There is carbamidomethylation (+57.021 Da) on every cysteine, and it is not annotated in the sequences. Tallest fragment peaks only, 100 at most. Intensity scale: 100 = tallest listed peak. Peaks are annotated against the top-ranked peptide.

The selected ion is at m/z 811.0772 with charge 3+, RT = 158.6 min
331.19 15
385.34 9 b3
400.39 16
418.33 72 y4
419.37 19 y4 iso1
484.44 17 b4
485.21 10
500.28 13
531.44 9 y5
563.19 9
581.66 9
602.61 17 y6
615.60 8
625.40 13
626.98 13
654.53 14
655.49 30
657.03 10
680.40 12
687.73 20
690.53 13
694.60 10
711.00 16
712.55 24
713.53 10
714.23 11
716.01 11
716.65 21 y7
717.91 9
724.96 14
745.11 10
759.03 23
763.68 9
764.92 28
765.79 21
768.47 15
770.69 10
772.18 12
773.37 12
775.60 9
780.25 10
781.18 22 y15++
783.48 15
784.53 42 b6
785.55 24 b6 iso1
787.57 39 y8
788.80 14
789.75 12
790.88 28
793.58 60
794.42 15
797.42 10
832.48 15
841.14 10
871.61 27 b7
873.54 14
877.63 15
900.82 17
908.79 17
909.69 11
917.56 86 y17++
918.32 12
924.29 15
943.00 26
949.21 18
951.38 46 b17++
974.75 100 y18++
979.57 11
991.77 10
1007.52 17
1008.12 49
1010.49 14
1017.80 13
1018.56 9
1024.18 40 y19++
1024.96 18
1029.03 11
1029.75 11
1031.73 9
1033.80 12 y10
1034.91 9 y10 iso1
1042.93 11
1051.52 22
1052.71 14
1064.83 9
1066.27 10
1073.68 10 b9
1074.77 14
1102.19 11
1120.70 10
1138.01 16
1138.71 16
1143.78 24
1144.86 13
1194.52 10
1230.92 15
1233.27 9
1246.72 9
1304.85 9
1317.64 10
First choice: (carb)-IDIVNWSSDPVEFVANALSPSK - 0.85
PTMs: carbamylation on the N-terminus; Mass error: +1.3 ppm; Share of listed intensity explained: 34%; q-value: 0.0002; From protein: Transcription termination/antitermination protein NusA (nusA, P32727); Location: 270-291; Taxon: Bacillus subtilis

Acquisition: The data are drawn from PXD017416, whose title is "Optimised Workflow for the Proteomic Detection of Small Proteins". Sample from Bacillus subtilis subsp. subtilis str. 168. Sample conditions: strain: 168 trp+; material: cells; extract: Lys-C digest; method: LTQ Orbitrap Elite, CID. Fragmentation = CID. Fragment masses are of low resolution, good to about 0.5 m/z.